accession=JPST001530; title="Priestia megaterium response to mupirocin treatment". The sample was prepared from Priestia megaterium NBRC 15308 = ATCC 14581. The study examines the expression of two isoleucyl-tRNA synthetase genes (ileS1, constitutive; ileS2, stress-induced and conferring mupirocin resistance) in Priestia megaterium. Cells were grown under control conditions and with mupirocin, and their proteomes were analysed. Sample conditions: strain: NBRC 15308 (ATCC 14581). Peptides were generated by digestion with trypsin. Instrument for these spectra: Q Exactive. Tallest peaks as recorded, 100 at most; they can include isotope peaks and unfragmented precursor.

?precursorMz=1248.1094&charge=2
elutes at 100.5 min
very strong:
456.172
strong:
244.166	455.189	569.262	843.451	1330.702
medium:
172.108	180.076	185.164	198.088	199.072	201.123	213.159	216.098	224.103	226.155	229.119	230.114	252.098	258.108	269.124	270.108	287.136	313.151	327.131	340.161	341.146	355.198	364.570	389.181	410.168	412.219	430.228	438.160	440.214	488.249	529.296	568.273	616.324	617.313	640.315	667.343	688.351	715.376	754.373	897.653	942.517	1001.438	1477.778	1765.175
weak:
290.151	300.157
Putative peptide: QSAADLVSMDFPGYAVGGLSVGEPK (highly likely, 90%)
Chemical formula: C110H171N27O37S | Precursor error: -0.3 ppm | Explained intensity: 80% | Cleavages seen: 10 of 24 | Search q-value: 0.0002 | From protein: Queuine tRNA-ribosyltransferase (tgt, A0A0B6AS79) | Order not fixed by the main ion series: Q1-S2, A4-D10, P12-A15, G17-L19, G22-E23, P24-K25
Peak annotations: 185.164 int LV-CO | 198.088 b(2)-H2O | 199.072 b(2)-NH3 | 201.123 int LS | 213.159 int LV | 216.098 b(2) | 226.155 y(2)-H2O | 229.119 int DL | 230.114 int SAA | 244.166 y(2) | 258.108 int AAD | 269.124 b(3)-H2O | 270.108 b(3)-NH3 | 287.136 b(3) | 300.157 int ADL | 340.161 b(4)-H2O | 341.146 b(4)-NH3 | 355.198 y(3)-H2O | 389.181 int PGYA | 412.219 y(4)-H2O | 430.228 y(4) | 455.189 b(5)-H2O | 456.172 b(5)-NH3 | 488.249 int PGYAV | 529.296 y(5) | 568.273 b(6)-H2O | 569.262 b(6)-NH3 | 616.324 y(6) | 667.343 b(7)-H2O | 754.373 b(8)-H2O | 843.451 y(9) | 942.517 y(10) | 1001.438 b(10)-NH3 | 1330.702 y(14) | 1477.778 y(15)